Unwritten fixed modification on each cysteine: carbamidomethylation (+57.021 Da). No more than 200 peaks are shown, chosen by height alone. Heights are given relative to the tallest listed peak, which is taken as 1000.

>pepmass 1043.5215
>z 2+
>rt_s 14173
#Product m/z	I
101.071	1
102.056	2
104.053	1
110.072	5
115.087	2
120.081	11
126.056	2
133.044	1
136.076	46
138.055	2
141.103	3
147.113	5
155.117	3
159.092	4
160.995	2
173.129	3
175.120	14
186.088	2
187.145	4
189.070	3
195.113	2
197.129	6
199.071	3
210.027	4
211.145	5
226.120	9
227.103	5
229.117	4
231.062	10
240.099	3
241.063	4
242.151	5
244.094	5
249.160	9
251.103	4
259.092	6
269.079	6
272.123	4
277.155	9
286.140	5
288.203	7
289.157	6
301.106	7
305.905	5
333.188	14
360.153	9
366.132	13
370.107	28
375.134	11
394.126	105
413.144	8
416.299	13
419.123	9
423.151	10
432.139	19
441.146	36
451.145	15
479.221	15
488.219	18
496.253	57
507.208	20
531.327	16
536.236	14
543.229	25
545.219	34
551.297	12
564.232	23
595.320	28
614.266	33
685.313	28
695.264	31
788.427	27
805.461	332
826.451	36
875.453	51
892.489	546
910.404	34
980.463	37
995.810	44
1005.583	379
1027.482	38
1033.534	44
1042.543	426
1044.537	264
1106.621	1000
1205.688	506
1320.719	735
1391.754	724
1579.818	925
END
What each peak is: y1+ = 175.120, y3+ = 333.188, y4+ = 496.253, y5+ = 595.320, y7+ = 805.461, y8+ = 892.489, y9+ = 1005.583, y10+ = 1106.621, y11+ = 1205.688, y12+ = 1320.719, y13+ = 1391.754, y15+ = 1579.818, b2+ = 231.062, b3+ = 394.126, b4+ = 507.208, b5+ = 564.232, b6+ = 695.264, y4-NH3+ = 479.221, y7-NH3+ = 788.427, a3+ = 366.132, a5+ = 536.236, internal GM = 189.070, internal PI = 211.145, internal YI-CO = 249.160, internal YI = 277.155, internal ADV = 286.140, internal GMAD = 375.134, imm. M = 104.053, imm. Y = 136.076
What it could be:
1) DDYIGMADVTLSPIVYGTR, probability 90%
Monoisotopic mass: 2085.0089 Da
Share of listed intensity explained: 80%
Cleavages seen: 15 of 18
Residues whose order the peaks leave open: P13-I14, G17-T18

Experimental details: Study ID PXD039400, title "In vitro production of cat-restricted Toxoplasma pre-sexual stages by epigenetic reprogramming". The study's record names Homo sapiens and Toxoplasma gondii RH. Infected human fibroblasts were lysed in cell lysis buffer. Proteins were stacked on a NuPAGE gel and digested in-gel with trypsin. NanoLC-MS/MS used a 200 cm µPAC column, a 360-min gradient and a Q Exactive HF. Enzyme: trypsin. The data come from Q Exactive HF.